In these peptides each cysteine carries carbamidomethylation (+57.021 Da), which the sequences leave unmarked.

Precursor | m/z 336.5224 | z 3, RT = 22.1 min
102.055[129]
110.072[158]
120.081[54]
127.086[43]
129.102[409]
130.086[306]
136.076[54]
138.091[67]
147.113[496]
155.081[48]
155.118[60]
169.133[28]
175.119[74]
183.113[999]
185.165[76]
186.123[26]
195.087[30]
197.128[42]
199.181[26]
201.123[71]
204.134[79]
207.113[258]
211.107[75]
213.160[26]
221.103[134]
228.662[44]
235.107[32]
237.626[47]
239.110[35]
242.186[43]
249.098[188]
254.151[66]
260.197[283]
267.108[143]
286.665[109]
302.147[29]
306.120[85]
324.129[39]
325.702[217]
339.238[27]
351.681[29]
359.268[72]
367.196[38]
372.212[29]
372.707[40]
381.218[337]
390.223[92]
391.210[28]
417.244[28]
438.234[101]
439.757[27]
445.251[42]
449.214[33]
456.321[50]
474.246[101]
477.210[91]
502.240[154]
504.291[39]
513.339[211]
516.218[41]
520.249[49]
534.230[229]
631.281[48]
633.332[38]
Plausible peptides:
1. EVEHGPVLK, almost certain
Monoisotopic mass: 1006.5447 Da
Bonds covered: 8 of 8
Neutral mass: 1006.545 Da
Order taken from the database: none
Peak assignments: 147.113 y1 +K; 260.197 y2 +L; 359.268 y3 +V; 456.321 y4 +P; 228.662 y4(2+); 513.339 y5 +G; 325.702 y6(2+) +H; 390.223 y7(2+) +E; 439.757 y8(2+) +V; 129.102 y1-H2O; 130.086 y1-NH3; 242.186 y2-H2O; 381.218 y7-H2O(2+); 211.107 b2-H2O; 477.210 b4-H2O; 239.110 b4-H2O(2+); 534.230 b5-H2O; 631.281 b6-H2O; 102.055 a1; 201.123 a2; 127.086 int(GP-CO); 155.081 int(GP); 169.133 int(PV-CO); 185.165 int(VL-CO); 195.087 int(HG); 197.128 int(PV); 213.160 int(VL); 249.098 int(EH-H2O); 254.151 int(GPV); 267.108 int(EH); 306.120 int(EHG-H2O); 324.129 int(EHG); 391.210 int(HGPV); 110.072 immonium H

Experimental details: Sample: Marchantia polymorpha. Digestion protease: trypsin. Mass spectrometer Q Exactive Plus, fragmentation HCD.